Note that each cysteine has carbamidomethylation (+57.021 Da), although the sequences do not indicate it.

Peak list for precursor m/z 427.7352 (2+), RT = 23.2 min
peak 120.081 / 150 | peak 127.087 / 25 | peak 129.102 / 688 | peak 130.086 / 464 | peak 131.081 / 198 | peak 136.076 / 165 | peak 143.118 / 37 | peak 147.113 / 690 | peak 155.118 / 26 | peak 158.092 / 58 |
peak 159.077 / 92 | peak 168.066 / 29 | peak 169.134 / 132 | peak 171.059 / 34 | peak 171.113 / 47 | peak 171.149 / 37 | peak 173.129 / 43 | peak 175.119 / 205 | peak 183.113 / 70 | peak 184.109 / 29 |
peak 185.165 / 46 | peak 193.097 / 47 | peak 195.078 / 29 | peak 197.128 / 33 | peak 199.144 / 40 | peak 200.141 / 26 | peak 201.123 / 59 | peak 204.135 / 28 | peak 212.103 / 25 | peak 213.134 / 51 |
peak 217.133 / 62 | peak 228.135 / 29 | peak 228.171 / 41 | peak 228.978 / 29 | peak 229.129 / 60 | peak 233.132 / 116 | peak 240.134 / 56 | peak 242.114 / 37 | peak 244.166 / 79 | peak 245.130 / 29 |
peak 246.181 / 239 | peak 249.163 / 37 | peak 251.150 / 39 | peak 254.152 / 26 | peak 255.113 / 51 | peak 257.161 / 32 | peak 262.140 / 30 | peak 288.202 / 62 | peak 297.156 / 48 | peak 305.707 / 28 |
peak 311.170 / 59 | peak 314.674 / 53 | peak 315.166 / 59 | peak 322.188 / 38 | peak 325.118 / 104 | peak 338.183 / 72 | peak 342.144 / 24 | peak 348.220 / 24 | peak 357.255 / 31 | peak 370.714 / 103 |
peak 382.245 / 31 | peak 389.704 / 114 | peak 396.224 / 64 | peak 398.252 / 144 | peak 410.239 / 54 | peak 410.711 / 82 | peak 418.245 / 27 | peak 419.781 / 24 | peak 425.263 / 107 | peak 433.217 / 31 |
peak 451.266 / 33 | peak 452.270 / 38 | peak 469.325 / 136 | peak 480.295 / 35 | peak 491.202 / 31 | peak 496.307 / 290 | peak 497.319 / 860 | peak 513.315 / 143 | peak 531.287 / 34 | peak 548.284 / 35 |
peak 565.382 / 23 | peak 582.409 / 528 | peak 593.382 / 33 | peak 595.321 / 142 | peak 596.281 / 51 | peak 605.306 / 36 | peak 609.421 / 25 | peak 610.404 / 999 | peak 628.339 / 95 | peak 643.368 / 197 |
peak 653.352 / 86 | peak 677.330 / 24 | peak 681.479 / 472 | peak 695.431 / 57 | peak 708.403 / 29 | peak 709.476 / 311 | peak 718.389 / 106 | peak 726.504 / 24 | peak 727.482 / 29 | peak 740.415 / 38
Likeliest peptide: NPFAHIR (prob. 90%)
Cleavages seen: 5 of 6; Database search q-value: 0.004; Precursor neutral mass: 853.456 Da
Annotation:
120.081: immonium F
158.092: y1-NH3
175.119: y1
184.109: a2
195.078: b2-NH3
212.103: b2
288.202: y2
322.188: y5++
342.144: b3-NH3
370.714: y6++
425.263: y3
643.368: y5
740.415: y6

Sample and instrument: Proteins were digested with trypsin. Which instrument and fragmentation? Orbitrap Exploris 480 and HCD.